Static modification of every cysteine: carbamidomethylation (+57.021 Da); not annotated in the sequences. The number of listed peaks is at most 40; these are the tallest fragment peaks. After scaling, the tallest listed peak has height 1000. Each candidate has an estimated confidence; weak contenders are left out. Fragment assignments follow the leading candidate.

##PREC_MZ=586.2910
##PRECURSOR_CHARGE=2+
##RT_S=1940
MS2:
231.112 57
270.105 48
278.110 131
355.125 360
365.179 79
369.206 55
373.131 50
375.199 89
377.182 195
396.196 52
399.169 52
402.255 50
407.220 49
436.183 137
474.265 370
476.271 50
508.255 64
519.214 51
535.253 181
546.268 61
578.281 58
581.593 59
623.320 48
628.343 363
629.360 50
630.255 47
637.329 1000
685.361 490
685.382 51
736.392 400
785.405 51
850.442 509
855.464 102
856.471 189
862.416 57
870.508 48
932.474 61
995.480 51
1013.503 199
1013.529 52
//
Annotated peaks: y3 (375.199); YNV internal (377.182); b4 (436.183); y4 (474.265); b5 (535.253); y5 (637.329); y6 (736.392); y7 (850.442); y8 (1013.503)
Leading candidate: SAYNVYVAER, 99%
Elemental formula: C52H78N14O17 | Calculated monoisotopic mass: 1170.5669 Da | Precursor mass error: +0.4 ppm | Intensity explained: 51% | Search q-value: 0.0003 | Neutral mass: 1170.567 Da

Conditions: The sample derives from Homo sapiens. Sample details: strain: FreeStyle 293-F; material: cells; treatment: vehicle (DMSO); time: 10 min. Peptides were produced with trypsin as the protease.